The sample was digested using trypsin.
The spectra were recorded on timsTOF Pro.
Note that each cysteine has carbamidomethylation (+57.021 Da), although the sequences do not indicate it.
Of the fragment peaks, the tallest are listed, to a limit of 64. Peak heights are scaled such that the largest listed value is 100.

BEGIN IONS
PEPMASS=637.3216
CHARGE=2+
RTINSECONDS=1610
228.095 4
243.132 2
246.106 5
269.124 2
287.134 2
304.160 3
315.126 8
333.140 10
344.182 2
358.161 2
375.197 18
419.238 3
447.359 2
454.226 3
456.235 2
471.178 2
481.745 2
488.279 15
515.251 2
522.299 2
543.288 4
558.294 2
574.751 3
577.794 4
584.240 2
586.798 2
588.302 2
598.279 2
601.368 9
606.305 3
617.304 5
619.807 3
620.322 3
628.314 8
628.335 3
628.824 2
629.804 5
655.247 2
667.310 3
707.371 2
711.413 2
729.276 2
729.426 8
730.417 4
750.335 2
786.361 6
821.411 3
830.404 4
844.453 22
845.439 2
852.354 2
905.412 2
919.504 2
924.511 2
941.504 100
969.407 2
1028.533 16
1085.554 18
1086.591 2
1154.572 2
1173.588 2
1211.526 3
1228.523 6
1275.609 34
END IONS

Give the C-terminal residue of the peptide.
It is arginine (R).

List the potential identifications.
{"TSGSPDQLIAER": "99%"}

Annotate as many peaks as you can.
304.160 -> y(2) | 375.197 -> y(3) | 488.279 -> y(4) | 601.368 -> y(5) | 729.426 -> y(6) | 844.453 -> y(7) | 941.504 -> y(8) | 1028.533 -> y(9) | 1085.554 -> y(10) | 543.288 -> y(10) 2+ | 586.798 -> y(11) 2+ | 246.106 -> b(3) | 333.140 -> b(4) | 786.361 -> b(8) | 287.134 -> y(2)-NH3 | 711.413 -> y(6)-H2O | 1154.572 -> y(11)-H2O | 577.794 -> y(11)-H2O 2+ | 228.095 -> b(3)-H2O | 315.126 -> b(4)-H2O | 628.314 -> precursor-H2O 2+ | 454.226 -> internal PDQL

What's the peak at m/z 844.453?
For m/z 844.453, the assignment is y(7): the last 7 residues (DQLIAER), charge 1+.

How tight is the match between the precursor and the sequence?
By calculation the m/z is 637.3228, which means an error of -1.8 ppm.